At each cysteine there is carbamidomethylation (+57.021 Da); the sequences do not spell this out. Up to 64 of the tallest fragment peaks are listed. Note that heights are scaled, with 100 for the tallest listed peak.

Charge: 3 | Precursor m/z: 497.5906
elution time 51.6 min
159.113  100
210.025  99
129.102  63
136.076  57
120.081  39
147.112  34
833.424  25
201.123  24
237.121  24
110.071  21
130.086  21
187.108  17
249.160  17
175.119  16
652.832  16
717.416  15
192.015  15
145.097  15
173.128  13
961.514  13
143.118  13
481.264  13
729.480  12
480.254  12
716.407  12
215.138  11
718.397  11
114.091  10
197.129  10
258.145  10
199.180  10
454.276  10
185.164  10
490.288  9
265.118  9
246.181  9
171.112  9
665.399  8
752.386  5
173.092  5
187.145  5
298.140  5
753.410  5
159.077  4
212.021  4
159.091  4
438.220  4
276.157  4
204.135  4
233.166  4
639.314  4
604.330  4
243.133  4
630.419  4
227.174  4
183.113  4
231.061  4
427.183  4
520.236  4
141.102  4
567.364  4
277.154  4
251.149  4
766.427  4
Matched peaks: 129.102 y1-H2O; 130.086 y1-NH3; 147.112 y1; 159.113 a2; 187.108 b2; 258.145 y2-H2O; 276.157 y2; 481.264 y8++; 490.288 y4; 652.832 y11++; 718.397 y6; 833.424 y7; 961.514 y8
Candidates, best first:
  SVDDIKDLDTLEK, 99%
Formula: C63H107N15O26 | Monoisotopic mass: 1489.7512 Da | Error: -0.8 ppm | Backbone bonds with an ion: 7 of 12

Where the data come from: Conditions of this sample: organism: human gut metagenome; material: feces; clinical group: healthy; extract: protein fraction from sequential DNA/RNA/protein extraction, in-gel tryptic digest. The protease here was trypsin. Spectrometer: Q Exactive HF.